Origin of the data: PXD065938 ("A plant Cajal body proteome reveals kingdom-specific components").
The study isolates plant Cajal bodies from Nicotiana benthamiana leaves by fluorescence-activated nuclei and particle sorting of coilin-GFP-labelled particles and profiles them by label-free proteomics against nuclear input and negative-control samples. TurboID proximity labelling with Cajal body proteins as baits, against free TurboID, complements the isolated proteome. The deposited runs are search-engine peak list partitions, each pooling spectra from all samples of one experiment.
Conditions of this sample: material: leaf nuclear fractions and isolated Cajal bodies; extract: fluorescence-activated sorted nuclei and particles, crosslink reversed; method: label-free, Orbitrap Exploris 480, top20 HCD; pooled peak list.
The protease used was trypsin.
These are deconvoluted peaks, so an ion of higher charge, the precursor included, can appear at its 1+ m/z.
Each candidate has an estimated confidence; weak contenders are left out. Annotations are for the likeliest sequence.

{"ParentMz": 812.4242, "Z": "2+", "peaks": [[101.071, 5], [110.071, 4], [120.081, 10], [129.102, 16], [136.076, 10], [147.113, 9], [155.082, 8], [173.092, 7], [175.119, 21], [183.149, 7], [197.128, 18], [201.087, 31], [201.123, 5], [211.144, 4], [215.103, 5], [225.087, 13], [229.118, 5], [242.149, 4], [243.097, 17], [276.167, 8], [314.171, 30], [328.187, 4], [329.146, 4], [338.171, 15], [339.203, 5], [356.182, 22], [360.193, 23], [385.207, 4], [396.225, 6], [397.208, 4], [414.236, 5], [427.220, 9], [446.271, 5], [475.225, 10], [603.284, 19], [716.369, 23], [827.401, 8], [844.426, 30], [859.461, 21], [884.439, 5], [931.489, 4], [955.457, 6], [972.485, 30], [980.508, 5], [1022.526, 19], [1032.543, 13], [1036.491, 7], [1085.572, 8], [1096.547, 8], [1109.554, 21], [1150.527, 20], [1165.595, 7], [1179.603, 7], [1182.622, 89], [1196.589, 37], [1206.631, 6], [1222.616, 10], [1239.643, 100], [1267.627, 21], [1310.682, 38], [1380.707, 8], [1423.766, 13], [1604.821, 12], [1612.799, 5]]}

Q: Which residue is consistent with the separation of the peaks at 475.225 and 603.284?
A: The difference is 128.059, which corresponds to glutamine (Q), residue mass 128.059.

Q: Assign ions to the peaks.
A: 1239.643 y11, 1182.622 y10, 1310.682 y12, 201.087 b2, 844.426 y7, 314.171 b3, 972.485 y8, 716.369 y6, 175.119 y1, 603.284 y5, 1423.766 y13, 475.225 y4, 1222.616 y11-NH3, 1085.572 y9, 827.401 y7-NH3, 155.082 int. GP, 1165.595 y10-NH3, 173.092 a2, 183.149 int. PL-CO, 955.457 y8-NH3, 396.225 int. GPLQ, 101.071 imm Q, 339.203 int. PLQ, 385.207 b4, 242.149 int. LQ, 211.144 int. PL

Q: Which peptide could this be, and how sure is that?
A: AELAGPLQQLQDNAR (confidence 99%)